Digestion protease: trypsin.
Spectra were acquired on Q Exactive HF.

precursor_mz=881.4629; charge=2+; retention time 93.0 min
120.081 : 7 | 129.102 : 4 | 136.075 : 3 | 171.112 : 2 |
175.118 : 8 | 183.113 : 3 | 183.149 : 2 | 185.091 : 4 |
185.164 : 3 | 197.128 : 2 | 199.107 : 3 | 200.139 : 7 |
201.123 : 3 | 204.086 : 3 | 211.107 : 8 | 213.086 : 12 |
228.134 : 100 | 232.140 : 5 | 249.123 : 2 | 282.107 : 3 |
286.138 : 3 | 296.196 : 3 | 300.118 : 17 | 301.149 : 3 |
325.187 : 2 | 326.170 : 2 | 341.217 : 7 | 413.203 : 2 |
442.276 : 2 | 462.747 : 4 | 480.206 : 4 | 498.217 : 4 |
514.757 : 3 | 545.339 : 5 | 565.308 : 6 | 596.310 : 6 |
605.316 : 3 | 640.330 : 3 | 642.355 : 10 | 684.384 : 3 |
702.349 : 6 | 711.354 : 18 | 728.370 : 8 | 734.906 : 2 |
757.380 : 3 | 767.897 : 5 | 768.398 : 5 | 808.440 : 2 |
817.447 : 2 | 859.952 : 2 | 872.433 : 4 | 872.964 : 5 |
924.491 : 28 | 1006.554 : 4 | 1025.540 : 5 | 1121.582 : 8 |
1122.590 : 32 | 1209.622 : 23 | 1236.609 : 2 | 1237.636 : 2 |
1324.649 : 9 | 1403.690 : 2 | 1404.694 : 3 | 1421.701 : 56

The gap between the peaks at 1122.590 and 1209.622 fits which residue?
The gap is 87.032, which matches serine (S), residue mass 87.032.

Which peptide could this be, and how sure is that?
1. INIPDSPTPVYSFVGR, very high, 99%

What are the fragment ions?
120.081 -> imm. F, 136.075 -> imm. Y, 171.112 -> internal PT-CO, 175.118 -> y1, 185.091 -> internal SP, 197.128 -> internal PV, 199.107 -> internal PT, 200.139 -> a2, 211.107 -> b2-NH3, 213.086 -> internal PD, 228.134 -> b2, 232.140 -> y2, 282.107 -> internal PDS-H2O, 286.138 -> internal SPT, 300.118 -> internal PDS, 325.187 -> internal NIP, 326.170 -> internal IPD, 341.217 -> b3, 413.203 -> internal IPDS, 462.747 -> y8^2, 498.217 -> internal PDSPT, 565.308 -> y5, 596.310 -> y11-H2O^2, 605.316 -> y11^2, 640.330 -> b6, 702.349 -> y13-H2O^2, 711.354 -> y13^2, 728.370 -> y6, 767.897 -> y14^2, 768.398 -> y14^2 M+1, 924.491 -> y8, 1025.540 -> y9, 1122.590 -> y10, 1209.622 -> y11, 1324.649 -> y12, 1403.690 -> y13-H2O, 1404.694 -> y13-H2O M+1, 1421.701 -> y13

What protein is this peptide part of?
Neural cell adhesion molecule 1 (Ncam1, A0A2B4S6H3), residues 433 to 448.

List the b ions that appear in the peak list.
b2, b3 and b6.

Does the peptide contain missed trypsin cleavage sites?
No site was missed.